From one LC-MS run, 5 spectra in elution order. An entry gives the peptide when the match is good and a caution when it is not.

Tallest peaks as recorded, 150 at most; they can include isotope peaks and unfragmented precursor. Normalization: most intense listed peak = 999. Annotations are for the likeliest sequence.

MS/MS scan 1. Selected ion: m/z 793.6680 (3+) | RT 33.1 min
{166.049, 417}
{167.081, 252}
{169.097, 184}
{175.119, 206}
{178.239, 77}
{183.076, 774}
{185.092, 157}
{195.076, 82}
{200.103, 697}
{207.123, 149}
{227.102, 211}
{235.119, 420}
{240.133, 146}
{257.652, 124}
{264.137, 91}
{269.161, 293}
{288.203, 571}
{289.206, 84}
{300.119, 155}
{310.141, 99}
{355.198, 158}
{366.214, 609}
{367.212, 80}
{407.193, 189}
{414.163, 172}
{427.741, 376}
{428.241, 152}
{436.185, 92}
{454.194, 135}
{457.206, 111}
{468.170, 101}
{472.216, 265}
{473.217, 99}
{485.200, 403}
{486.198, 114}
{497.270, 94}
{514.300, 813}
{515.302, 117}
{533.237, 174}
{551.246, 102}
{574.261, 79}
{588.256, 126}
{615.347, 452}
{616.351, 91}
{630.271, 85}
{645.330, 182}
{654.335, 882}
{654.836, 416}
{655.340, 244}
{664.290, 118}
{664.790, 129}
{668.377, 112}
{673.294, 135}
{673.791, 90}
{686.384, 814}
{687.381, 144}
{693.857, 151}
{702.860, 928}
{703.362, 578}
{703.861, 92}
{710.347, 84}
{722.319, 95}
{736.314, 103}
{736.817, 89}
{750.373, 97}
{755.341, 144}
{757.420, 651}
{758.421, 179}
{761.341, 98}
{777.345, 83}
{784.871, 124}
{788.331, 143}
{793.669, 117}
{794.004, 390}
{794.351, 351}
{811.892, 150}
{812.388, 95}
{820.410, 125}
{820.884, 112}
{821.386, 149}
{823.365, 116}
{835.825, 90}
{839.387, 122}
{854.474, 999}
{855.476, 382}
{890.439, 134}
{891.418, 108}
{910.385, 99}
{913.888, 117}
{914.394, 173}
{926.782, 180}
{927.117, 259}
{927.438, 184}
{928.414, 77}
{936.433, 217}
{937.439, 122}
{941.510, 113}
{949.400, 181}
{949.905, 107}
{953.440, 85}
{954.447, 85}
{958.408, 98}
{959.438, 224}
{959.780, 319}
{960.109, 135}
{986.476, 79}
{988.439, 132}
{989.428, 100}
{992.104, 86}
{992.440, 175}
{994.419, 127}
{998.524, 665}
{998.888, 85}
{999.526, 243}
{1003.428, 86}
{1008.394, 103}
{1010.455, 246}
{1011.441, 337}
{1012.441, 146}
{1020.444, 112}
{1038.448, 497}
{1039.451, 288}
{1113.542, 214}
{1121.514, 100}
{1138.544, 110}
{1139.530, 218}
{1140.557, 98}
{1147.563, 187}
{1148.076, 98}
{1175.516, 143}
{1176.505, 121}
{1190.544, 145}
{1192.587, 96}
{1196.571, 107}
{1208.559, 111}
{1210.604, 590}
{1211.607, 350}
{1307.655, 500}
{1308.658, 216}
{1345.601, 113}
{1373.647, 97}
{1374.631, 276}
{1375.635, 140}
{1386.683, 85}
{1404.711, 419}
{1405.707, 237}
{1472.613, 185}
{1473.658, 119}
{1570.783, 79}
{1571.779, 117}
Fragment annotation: y2 at 269.161; y3 at 366.214; y7 at 710.347; y8 at 839.387; y9 at 936.433; b4 at 472.216; b6 at 722.319; b7 at 823.365; b8 at 910.385; b9 at 1038.448; b10 at 1175.516; b10++ at 588.256; y8-H2O at 821.386; b9-H2O at 1020.444; b11-NH3++ at 630.271; b12-H3PO4++ at 673.294; b18-H3PO4++ at 958.408; b18-NH3++ at 998.888; a9 at 1010.455; p+++ at 793.669; b4 isotope at 473.217; b12-H3PO4++ isotope at 673.791; y9 isotope at 937.439; b9 isotope at 1039.451
Peptide matches: {"RAEDSYTSQHTS[Phospho]PESEGAPHL": 0.75, "RAEDSYTSQHT[Phospho]SPESEGAPHL": 0.15}

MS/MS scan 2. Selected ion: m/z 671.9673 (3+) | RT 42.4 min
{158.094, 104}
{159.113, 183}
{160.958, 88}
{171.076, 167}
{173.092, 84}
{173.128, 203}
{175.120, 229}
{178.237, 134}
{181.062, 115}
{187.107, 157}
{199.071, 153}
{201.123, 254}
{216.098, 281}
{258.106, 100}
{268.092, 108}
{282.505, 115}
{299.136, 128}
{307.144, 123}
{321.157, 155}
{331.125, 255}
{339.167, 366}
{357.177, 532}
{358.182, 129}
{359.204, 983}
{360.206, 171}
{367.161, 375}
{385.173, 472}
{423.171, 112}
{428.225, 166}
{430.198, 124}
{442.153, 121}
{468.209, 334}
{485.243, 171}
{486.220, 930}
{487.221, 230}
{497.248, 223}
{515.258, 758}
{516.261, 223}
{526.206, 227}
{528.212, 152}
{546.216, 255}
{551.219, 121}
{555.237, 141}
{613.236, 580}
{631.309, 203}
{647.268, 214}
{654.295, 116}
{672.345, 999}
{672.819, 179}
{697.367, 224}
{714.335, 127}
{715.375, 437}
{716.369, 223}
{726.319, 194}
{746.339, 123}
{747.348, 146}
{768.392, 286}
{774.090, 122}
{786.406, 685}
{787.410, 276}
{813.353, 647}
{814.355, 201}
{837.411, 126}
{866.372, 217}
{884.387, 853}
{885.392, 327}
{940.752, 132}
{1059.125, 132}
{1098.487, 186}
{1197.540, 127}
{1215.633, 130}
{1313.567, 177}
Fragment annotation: y1 at 175.120; y3 at 359.204; y4 at 526.206; y5 at 613.236; y6 at 726.319; y7 at 813.353; y8 at 884.387; y10 at 1098.487; y12 at 1313.567; b2 at 199.071; b4 at 385.173; b5 at 486.220; y1-NH3 at 158.094; y4-H3PO4 at 428.225; y5-H3PO4 at 515.258; y7-H3PO4 at 715.375; y8-H3PO4 at 786.406; y8-H2O at 866.372; b2-H2O at 181.062; b3-H2O at 268.092; b4-H2O at 367.161; b5-H2O at 468.209; b6-H2O at 555.237; a2 at 171.076; a3 at 258.106; a4 at 357.177; int. SV-CO at 159.113; int. VT-CO at 173.128; int. SV at 187.107; int. VT at 201.123; int. SQ at 216.098; int. SQD at 331.125; a4 isotope at 358.182; y3 isotope at 360.206; b5 isotope at 487.221; y5-H3PO4 isotope at 516.261; y8-H3PO4 isotope at 787.410; y7 isotope at 814.355; y8 isotope at 885.392
Peptide matches: {"[Gln->pyro-Glu]-QSSVTSQSQDVASLSS[Phospho]PSR": 0.99}

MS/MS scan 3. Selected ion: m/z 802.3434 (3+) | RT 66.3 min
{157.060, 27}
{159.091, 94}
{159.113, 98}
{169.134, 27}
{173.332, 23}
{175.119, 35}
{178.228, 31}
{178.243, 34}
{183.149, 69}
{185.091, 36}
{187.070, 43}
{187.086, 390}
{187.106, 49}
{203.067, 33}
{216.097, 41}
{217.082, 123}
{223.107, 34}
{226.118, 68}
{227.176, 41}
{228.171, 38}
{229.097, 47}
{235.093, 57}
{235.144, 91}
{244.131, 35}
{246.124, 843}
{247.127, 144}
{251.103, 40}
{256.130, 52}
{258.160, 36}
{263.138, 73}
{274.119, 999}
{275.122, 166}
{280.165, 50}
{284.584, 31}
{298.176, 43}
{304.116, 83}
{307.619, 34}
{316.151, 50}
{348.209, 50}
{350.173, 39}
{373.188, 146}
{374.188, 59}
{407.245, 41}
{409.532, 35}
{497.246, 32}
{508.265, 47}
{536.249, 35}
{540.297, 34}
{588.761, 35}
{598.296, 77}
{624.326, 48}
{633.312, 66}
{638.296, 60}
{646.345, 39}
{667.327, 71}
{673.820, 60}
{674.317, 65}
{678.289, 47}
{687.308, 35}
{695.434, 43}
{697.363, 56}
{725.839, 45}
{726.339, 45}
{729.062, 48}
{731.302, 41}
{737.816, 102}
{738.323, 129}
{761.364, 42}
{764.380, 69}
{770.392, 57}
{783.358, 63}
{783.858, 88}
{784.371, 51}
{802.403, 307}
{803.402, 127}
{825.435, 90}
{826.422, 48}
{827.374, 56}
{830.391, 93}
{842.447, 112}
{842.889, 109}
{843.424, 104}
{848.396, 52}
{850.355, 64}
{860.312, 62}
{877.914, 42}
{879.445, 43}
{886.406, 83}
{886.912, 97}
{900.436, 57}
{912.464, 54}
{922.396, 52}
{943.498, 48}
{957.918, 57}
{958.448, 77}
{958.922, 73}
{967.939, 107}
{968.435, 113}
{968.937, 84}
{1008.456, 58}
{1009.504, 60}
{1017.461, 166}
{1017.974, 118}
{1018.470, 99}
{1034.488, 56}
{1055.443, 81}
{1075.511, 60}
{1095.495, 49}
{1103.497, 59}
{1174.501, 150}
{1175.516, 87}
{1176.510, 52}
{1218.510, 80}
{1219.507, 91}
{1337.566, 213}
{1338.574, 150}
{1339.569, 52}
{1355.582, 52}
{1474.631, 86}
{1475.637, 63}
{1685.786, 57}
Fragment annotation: y2 at 235.093; b2 at 274.119; b3 at 373.188; b4 at 536.249; b14++ at 848.396; y2-H2O at 217.082; y3-H2O at 304.116; y12-H3PO4 at 1174.501; y13-H3PO4 at 1337.566; y14-H3PO4 at 1474.631; y14-H3PO4++ at 737.816; y16-H3PO4++ at 842.889; y17-H3PO4++ at 886.406; y18-H3PO4++ at 967.939; y19-H3PO4++ at 1017.461; b16-H3PO4++ at 900.436; a2 at 246.124; int. SP at 185.091; int. GE at 187.070; int. SD at 203.067; int. YS-CO at 223.107; int. VY-CO at 235.144; int. YS at 251.103; int. PAS at 256.130; int. VY at 263.138; int. SPL-H2O at 280.165; int. SPL at 298.176; int. VYS at 350.173; immonium W at 159.091; a2 isotope at 247.127; b2 isotope at 275.122; b3 isotope at 374.188; y14-H3PO4++ isotope at 738.323; y17-H3PO4++ isotope at 886.912; y18-H3PO4++ isotope at 968.435; y18-H3PO4++ 2nd isotope at 968.937; y13-H3PO4 isotope at 1338.574; y13-H3PO4 2nd isotope at 1339.569; y14-H3PO4 isotope at 1475.637
Peptide matches: {"SWVYSPLHYS[Phospho]ARPASDGESDT": 0.60, "SWVYSPLHYSARPAS[Phospho]DGESDT": 0.40}

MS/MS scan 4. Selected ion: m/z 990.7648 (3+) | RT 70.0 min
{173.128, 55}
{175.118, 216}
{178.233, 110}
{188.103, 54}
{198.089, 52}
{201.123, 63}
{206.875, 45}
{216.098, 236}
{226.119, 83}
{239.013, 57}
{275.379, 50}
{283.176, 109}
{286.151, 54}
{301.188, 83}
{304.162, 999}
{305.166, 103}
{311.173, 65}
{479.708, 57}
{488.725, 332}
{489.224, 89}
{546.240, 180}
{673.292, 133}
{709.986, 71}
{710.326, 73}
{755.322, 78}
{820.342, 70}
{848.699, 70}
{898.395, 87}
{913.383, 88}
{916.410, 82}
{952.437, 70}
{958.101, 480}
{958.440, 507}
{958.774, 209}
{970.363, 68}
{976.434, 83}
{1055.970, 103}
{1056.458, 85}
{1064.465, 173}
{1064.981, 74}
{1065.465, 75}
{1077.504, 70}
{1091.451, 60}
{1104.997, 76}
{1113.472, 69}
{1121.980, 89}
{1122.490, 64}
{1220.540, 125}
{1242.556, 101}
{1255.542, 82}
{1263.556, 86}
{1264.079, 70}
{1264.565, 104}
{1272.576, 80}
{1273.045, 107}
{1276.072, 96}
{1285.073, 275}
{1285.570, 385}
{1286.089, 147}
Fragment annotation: y1 at 175.118; y2 at 304.162; y8 at 976.434; y8++ at 488.725; y9++ at 546.240; y18++ at 1113.472; b3 at 216.098; y2-H2O at 286.151; y18-H3PO4++ at 1064.465; y19-H3PO4++ at 1121.980; y22-H3PO4++ at 1272.576; b3-H2O at 198.089; b4-H2O at 311.173; b24-H3PO4++ at 1285.073; a3 at 188.103; p-H3PO4+++ at 958.101; int. SI-CO at 173.128; int. SI at 201.123; y2 isotope at 305.166; y8++ isotope at 489.224; p-H3PO4+++ isotope at 958.440; p-H3PO4+++ 2nd isotope at 958.774; y19-H3PO4++ isotope at 1122.490; b24-H3PO4++ isotope at 1285.570
Peptide matches: {"AGSISTLDS[Phospho]LDFARYSDDGNRETDER": 0.50, "AGSISTLDSLDFARYS[Phospho]DDGNRETDER": 0.40}

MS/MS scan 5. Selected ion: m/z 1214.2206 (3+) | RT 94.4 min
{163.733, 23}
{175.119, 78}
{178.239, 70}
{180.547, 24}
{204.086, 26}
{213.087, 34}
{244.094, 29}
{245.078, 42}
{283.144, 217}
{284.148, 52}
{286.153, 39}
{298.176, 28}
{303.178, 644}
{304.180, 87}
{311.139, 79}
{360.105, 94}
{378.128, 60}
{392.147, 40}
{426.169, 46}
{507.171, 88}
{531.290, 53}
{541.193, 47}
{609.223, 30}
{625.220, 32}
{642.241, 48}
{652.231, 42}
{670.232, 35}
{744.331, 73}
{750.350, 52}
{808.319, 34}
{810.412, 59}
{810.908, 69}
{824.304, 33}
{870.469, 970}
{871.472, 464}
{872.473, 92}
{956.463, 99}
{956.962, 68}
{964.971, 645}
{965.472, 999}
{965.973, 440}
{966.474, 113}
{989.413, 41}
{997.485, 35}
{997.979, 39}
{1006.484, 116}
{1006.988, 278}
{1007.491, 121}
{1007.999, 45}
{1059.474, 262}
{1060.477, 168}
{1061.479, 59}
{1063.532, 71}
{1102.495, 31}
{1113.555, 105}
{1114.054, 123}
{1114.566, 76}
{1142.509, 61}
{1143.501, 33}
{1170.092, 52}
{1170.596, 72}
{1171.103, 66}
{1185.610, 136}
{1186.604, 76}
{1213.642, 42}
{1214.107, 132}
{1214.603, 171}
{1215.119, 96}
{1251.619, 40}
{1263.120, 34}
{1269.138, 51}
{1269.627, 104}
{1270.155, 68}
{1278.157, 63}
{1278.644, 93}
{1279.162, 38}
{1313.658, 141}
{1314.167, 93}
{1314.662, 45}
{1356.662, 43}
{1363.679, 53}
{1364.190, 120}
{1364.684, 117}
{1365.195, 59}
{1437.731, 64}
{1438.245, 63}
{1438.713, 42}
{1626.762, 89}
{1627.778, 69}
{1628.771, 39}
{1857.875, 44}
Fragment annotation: y1 at 175.119; y2 at 303.178; y4 at 531.290; y7 at 870.469; y10 at 1185.610; y13++ at 810.412; y16++ at 964.971; b2 at 311.139; b3 at 426.169; b4 at 541.193; b5 at 670.232; y2-NH3 at 286.153; y16-NH3++ at 956.463; y17-H3PO4++ at 1006.484; y19-H3PO4++ at 1113.555; y20-H3PO4++ at 1170.092; y24-H3PO4++ at 1363.679; b5-H2O at 652.231; a2 at 283.144; a5 at 642.241; int. PD at 213.087; int. DQ at 244.094; int. DE at 245.078; int. DDE at 360.105; int. FDD at 378.128; int. DEF at 392.147; int. FDDE at 507.171; int. PPDRYD at 744.331; a2 isotope at 284.148; y2 isotope at 304.180; y13++ isotope at 810.908; y7 isotope at 871.472; y7 2nd isotope at 872.473; y16-NH3++ isotope at 956.962; y16++ isotope at 965.472; y16++ 2nd isotope at 965.973; y16++ 3rd isotope at 966.474; y17-H3PO4++ isotope at 1006.988; y17-H3PO4++ 2nd isotope at 1007.491; y17-H3PO4++ 3rd isotope at 1007.999; y19-H3PO4++ isotope at 1114.054; y20-H3PO4++ isotope at 1170.596; y20-H3PO4++ 2nd isotope at 1171.103; y10 isotope at 1186.604; y24-H3PO4++ isotope at 1364.190; y24-H3PO4++ 2nd isotope at 1364.684; y24-H3PO4++ 3rd isotope at 1365.195
Peptide matches: {"YFDDEFTAQSITIT[Phospho]PPDRYDSLDPLELDQR": 0.95}

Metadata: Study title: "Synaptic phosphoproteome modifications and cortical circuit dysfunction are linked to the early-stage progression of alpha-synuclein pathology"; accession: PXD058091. This one is from Mus musculus. The sample was digested using trypsin. The spectra come from Orbitrap Fusion Lumos, and fragmentation was by HCD.